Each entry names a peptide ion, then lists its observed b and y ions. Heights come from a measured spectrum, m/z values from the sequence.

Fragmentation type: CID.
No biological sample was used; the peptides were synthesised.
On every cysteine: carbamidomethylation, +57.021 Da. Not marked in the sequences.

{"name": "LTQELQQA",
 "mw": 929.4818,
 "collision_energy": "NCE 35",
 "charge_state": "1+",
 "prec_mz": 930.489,
 "productMz": [346.172, 459.256, 472.240, 585.324, 588.299, 713.383, 716.357, 817.405, 841.441],
 "intensity": [800, 400, 1700, 3300, 300, 6000, 1300, 100, 9999],
 "assignment": ["y3", "y4", "b4", "b5", "y5", "b6", "y6", "y7", "b7"]}

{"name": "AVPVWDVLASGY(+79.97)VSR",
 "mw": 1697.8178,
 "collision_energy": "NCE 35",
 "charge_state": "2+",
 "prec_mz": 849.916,
 "productMz": [361.219, 553.313, 604.249, 661.271, 666.803, 668.340, 748.303, 764.863, 767.409, 814.398, 819.340, 880.493, 932.424, 951.530, 1031.492, 1038.562, 1146.519, 1332.598, 1338.613, 1437.681, 1524.713, 1528.720],
 "intensity": [200, 200, 300, 1600, 200, 200, 2300, 9999, 600, 100, 1899, 800, 1200, 1200, 400, 700, 600, 600, 200, 200, 100, 100],
 "assignment": ["y3", "b5", "y4", "y5", "y11^2+", "b6", "y6", "y13^2+", "b7", "y14^2+", "y7", "b8", "y8", "b9", "y9", "b10", "y10", "y11", "b12", "b13", "b14", "y13"]}

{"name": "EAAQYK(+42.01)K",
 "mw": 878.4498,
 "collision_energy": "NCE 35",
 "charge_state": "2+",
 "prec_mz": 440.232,
 "productMz": [147.113, 201.087, 272.124, 304.674, 317.218, 340.192, 367.179, 375.711, 400.183, 480.282, 563.246, 608.340, 679.377, 733.352, 750.414],
 "intensity": [2900, 1100, 400, 1400, 2700, 3300, 600, 1000, 1000, 9999, 900, 2300, 1100, 1999, 600],
 "assignment": ["y1", "b2", "b3", "y4^2+", "y2", "y5^2+", "b6^2+", "y6^2+", "b4", "y3", "b5", "y4", "y5", "b6", "y6"]}

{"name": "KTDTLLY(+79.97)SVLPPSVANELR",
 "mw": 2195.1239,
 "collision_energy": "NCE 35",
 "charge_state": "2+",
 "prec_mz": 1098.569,
 "productMz": [602.326, 672.393, 788.426, 885.479, 915.422, 982.532, 983.998, 1002.454, 1194.684, 1214.607, 1281.716, 1311.660, 1524.746, 1594.813, 1637.830],
 "intensity": [200, 200, 100, 400, 300, 9999, 5000, 200, 200, 6401, 400, 100, 300, 100, 200],
 "assignment": ["y5", "b6", "y7", "y8", "b7", "y9", "y17^2+", "b8", "y11", "b10", "y12", "b11", "y13", "b14", "y14"]}

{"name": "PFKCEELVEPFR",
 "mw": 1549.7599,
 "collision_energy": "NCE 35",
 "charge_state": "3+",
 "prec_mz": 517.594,
 "productMz": [175.119, 210.124, 245.128, 322.187, 324.179, 331.652, 373.223, 380.721, 396.173, 419.240, 452.715, 502.250, 533.254, 548.283, 566.771, 615.297, 647.351, 653.827, 662.297, 727.361, 760.435, 791.339, 889.478, 904.423, 1003.492, 1132.534],
 "intensity": [600, 400, 400, 400, 600, 500, 500, 300, 1100, 9999, 3999, 4599, 300, 9799, 2300, 200, 7402, 2099, 700, 2400, 1500, 1200, 200, 1400, 400, 200],
 "assignment": ["y1", "y3^2+", "b2", "y2", "y5^2+", "b5^2+", "b3", "y6^2+", "b6^2+", "y3", "b7^2+", "b8^2+", "b4", "y4", "b9^2+", "b10^2+", "y5", "y10^2+", "b5", "y11^2+", "y6", "b6", "y7", "b7", "b8", "b9"]}

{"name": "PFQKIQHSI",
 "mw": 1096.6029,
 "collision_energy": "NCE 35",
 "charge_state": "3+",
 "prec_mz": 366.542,
 "productMz": [110.071, 132.102, 219.134, 242.629, 245.128, 251.145, 299.171, 307.687, 356.193, 373.187, 427.248, 440.245, 483.761, 484.251, 500.782, 501.282, 597.336, 725.430],
 "intensity": [714, 1428, 2380, 714, 2142, 476, 1666, 1428, 952, 714, 3095, 7856, 8568, 7856, 9999, 5000, 476, 238],
 "assignment": ["H immonium", "y1", "y2", "y4^2+", "b2", "b4^2+", "y5^2+", "b5^2+", "y3", "b3", "y7^2+", "b7^2+", "b8^2+", "y4", "y8^2+", "b4", "y5", "y6"]}

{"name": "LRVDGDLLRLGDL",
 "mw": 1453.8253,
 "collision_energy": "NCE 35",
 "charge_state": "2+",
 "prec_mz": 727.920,
 "productMz": [270.192, 369.261, 417.234, 441.756, 484.288, 519.806, 541.309, 543.793, 573.336, 576.348, 593.327, 604.859, 656.336, 662.373, 671.378, 686.420, 769.420, 799.504, 882.504, 914.531, 971.552, 1086.579, 1185.647],
 "intensity": [300, 200, 100, 100, 3601, 800, 200, 300, 300, 500, 100, 400, 3999, 9999, 7797, 500, 400, 3601, 500, 100, 3401, 400, 700],
 "assignment": ["b2", "b3", "y4", "b8^2+", "b4", "b9^2+", "b5", "y10^2+", "y5", "b10^2+", "y11^2+", "b11^2+", "b6", "b12^2+", "y12^2+", "y6", "b7", "y7", "b8", "y8", "y9", "y10", "y11"]}

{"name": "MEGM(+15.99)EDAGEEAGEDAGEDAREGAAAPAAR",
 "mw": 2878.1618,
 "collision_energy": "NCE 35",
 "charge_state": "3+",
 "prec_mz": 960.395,
 "productMz": [318.112, 414.246, 465.147, 485.283, 520.783, 556.320, 578.297, 594.190, 627.357, 642.818, 671.329, 684.379, 706.847, 709.217, 764.361, 780.254, 813.421, 828.882, 837.275, 857.393, 892.912, 1021.954, 1033.881, 1040.560, 1050.465, 1085.983, 1095.360, 1098.402, 1143.497, 1162.432, 1166.398, 1197.950, 1208.018, 1233.469, 1281.536, 1310.047, 1352.462, 1353.032, 1374.568, 1412.688, 1467.489, 1538.526, 1839.617],
 "intensity": [200, 300, 300, 500, 3000, 400, 900, 300, 300, 400, 1800, 500, 4599, 600, 2800, 500, 300, 800, 200, 6801, 5600, 1800, 200, 700, 9999, 6401, 500, 200, 4599, 200, 500, 100, 3300, 200, 400, 2199, 200, 200, 300, 200, 300, 100, 100],
 "assignment": ["b3", "y4", "b4", "y5", "y11^2+", "y6", "y12^2+", "b5", "y7", "y13^2+", "y14^2+", "y8", "y15^2+", "b6", "y16^2+", "b7", "y9", "y17^2+", "b8", "y18^2+", "y19^2+", "y21^2+", "b20^2+", "y11", "y22^2+", "y23^2+", "b10", "b21^2+", "y24^2+", "b23^2+", "b11", "b24^2+", "y25^2+", "b25^2+", "y26^2+", "y27^2+", "b13", "b28^2+", "y28^2+", "y15", "b14", "b15", "b18"]}